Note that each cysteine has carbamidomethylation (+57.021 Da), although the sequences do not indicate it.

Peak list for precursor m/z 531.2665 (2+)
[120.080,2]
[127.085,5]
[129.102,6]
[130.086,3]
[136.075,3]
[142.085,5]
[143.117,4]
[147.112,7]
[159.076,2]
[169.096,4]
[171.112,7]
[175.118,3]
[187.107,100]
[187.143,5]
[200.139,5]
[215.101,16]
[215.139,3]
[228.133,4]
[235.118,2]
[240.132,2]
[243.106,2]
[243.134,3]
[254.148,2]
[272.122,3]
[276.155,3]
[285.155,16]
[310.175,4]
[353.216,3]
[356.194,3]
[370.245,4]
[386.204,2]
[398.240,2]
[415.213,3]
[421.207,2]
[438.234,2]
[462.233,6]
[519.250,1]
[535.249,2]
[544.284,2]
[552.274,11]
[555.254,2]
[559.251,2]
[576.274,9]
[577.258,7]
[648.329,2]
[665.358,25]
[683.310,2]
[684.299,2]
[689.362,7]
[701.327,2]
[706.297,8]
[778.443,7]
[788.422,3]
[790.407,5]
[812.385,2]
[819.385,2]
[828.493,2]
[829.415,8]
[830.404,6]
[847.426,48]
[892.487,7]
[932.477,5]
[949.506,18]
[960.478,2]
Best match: DVGTLNWEK, probability 99%
PTMs: none | Mass error: -0.4 ppm | Explained intensity: 57% | Backbone bonds with an ion: 7 of 8 | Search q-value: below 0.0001 | Source protein: UDP-Glucose Glycoprotein glucosylTransferase (uggt-1, Q9GPA0) | Species: Caenorhabditis elegans
Fragment matches: 129.102 y1-H2O, 130.086 y1-NH3, 147.112 y1, 159.076 GT internal, 187.107 a2, 187.143 TL-CO internal, 200.139 LN-CO internal, 215.101 b2, 215.139 TL internal, 228.133 LN internal, 272.122 b3, 276.155 y2, 386.204 GTLN internal, 415.213 y7-H2O^2+, 462.233 y3, 559.251 y4-NH3, 576.274 y4, 689.362 y5, 790.407 y6, 829.415 y7-H2O, 830.404 y7-NH3, 847.426 y7

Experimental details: The material is from Caenorhabditis elegans. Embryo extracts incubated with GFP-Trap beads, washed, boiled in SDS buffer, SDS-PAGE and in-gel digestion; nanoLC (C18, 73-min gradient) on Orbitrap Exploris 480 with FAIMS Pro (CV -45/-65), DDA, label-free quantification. Experimental condition: material: embryos; treatment: heat stress (26 °C); extract: GFP-Trap immunoprecipitation. Cleavage enzyme: trypsin. MS/MS on Orbitrap Exploris 480, fragmentation by HCD.